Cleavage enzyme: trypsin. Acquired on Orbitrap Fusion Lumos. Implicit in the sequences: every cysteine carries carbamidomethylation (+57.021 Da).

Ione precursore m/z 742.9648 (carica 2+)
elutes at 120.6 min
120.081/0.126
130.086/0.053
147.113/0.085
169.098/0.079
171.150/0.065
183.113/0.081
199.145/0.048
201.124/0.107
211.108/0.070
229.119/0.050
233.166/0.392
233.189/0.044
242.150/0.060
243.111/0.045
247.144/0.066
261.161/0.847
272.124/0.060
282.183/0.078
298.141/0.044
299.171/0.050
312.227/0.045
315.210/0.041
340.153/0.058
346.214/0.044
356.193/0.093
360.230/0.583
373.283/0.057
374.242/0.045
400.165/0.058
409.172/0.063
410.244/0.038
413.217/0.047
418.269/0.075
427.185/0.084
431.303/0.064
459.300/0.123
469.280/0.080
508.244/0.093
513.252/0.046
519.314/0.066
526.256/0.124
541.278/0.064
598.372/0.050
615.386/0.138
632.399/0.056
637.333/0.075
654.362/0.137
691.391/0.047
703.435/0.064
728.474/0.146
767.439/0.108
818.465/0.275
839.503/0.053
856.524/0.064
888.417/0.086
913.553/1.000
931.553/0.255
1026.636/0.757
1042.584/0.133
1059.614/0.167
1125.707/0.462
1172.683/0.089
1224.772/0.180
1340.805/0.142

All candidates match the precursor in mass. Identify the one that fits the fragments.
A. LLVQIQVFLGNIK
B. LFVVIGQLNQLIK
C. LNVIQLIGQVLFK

Answer: B
Matched fragment ions of the b and y series: 3 for A, 12 for B and 3 for C.

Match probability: 99%
Peak identities: 147.113 = y1, 373.283 = y3, 615.386 = y5, 728.474 = y6, 856.524 = y7, 913.553 = y8, 1026.636 = y9, 1125.707 = y10, 1224.772 = y11, 261.161 = b2, 360.230 = b3, 459.300 = b4, 130.086 = y1-17, 839.503 = y7-17, 233.166 = a2, 431.303 = a4, 171.150 = internal VV-28, 199.145 = internal VV, 242.150 = internal QL, 243.111 = internal NQ, 247.144 = internal FV, 299.171 = internal IGQ, 346.214 = internal FVV, 356.193 = internal QLN, 413.217 = internal GQLN, 469.280 = internal LNQL, 120.081 = F immonium
Probably co-isolated: EVESVICAPAIQLDALTTAVK [z=3] - 229.119 = b2, 418.269 = y4, 519.314 = y5, 632.399 = y6, 703.435 = y7, 818.465 = y8, 888.417 = b8, 931.553 = y9, 1059.614 = y10